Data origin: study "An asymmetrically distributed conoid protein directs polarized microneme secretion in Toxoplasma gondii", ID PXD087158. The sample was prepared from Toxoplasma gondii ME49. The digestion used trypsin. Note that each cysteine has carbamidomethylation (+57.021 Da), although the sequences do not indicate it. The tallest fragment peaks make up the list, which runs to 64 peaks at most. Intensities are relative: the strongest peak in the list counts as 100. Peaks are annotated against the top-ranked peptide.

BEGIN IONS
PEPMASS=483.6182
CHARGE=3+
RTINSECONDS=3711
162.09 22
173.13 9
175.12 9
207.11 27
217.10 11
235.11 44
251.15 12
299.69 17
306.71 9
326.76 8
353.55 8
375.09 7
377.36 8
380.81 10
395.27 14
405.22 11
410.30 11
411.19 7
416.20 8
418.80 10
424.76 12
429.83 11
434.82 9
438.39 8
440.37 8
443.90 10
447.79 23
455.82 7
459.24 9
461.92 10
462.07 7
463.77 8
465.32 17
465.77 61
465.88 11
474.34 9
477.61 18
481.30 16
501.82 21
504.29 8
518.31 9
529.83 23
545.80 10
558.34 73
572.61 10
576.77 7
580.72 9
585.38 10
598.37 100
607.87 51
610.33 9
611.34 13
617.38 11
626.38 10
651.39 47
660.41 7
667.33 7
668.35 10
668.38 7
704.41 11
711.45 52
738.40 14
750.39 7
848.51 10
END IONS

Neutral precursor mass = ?
Using (m/z − 1.00728) × 3, the mass is 1447.833 Da.

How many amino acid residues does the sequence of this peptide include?
14 residues.

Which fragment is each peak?
y1 +R 175.12
y6 598.37
y6++ 299.69
y7 +L 711.45
y8 +H 848.51
y8++ 424.76
y9++ +L 481.30
y10++ +P 529.83
y11++ +G 558.34
y12++ +V 607.87
y13++ +S 651.39
b2 +FS 235.11
b7 738.40
b11++ 545.80
b2-H2O 217.10
b9-H2O++ 465.77
a2 207.11
internal LH 251.15
internal GPLH 405.22

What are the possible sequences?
{"FSVGPLHLPAAAIR": "near certain, 99%"}

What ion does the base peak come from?
m/z 598.37 is assigned as y6, that is, the last 6 residues (PAAAIR), charge 1+.

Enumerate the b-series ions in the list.
b2, b7 and b11.

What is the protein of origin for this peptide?
Cyclin N-terminal domain-containing protein (TGME49_243780, S8GF89), residues 463 to 476.

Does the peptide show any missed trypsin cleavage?
There are none.